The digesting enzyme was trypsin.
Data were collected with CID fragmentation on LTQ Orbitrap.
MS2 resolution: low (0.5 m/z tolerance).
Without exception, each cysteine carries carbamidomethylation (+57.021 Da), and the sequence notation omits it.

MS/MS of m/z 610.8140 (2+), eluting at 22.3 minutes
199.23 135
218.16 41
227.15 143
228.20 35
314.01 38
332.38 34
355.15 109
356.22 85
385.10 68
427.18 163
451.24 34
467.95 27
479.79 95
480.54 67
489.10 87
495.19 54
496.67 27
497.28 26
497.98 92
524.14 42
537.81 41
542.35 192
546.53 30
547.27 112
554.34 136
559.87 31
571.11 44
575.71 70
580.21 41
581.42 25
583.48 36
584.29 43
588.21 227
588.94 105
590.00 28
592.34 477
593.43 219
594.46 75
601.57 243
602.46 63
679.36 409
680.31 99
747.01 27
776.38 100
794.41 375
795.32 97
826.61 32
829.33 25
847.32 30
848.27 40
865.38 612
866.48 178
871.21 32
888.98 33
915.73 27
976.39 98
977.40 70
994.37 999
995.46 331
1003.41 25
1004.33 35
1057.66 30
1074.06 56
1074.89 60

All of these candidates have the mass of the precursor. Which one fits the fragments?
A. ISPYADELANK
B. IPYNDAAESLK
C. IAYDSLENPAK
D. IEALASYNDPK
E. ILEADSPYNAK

The peptide is ILEADSPYNAK (E).

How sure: 0.99
Peaks accounted for: 199.23 is a2, 218.16 is y2, 227.15 is b2, 356.22 is b3, 427.18 is b4, 495.19 is y4, 497.98 is y9^2, 542.35 is b5, 554.34 is y10^2, 592.34 is y5, 593.43 is y5+i, 601.57 is precursor-H2O^2, 679.36 is y6, 680.31 is y6+i, 776.38 is y7-H2O, 794.41 is y7, 795.32 is y7+i, 847.32 is y8-H2O, 865.38 is y8, 866.48 is y8+i, 976.39 is y9-H2O, 994.37 is y9, 995.46 is y9+i, 1003.41 is b9